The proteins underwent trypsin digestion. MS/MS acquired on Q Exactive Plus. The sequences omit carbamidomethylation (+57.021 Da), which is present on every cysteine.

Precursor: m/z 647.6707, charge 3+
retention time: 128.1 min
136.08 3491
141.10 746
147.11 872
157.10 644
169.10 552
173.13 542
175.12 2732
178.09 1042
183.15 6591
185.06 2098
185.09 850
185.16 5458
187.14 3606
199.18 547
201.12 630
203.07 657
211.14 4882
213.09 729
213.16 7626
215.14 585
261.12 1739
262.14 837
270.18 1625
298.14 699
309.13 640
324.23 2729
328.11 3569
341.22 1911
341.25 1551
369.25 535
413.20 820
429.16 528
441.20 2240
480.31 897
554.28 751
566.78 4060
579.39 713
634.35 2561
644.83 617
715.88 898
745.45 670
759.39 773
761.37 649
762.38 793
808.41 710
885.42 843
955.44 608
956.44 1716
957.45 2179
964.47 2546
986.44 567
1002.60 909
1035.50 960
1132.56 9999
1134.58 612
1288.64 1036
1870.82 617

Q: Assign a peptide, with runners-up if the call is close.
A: N[Deamidated]DPLLVGVPASENPFKDK [probable, 95%]

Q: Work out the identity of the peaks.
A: 147.11: y1 | 262.14: y2 | 634.35: y5 | 964.47: y8 | 1035.50: y9 | 1132.56: y10 | 566.78: y10(2+) | 1288.64: y12 | 644.83: y12(2+) | 328.11: b3 | 441.20: b4 | 554.28: b5 | 203.07: a2 | 413.20: a4 | 270.18: internal LVG | 324.23: internal PLL | 480.31: internal PLLVG | 579.39: internal PLLVGV

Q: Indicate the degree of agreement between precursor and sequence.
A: We calculate m/z 647.6703, so the error is +0.6 ppm.

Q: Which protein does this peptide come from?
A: Guanine nucleotide-binding protein G(I)/G(S)/G(O) subunit gamma-7 (Gng7, Q61016), residues 45 to 62.

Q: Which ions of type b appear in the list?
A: b3, b4 and b5.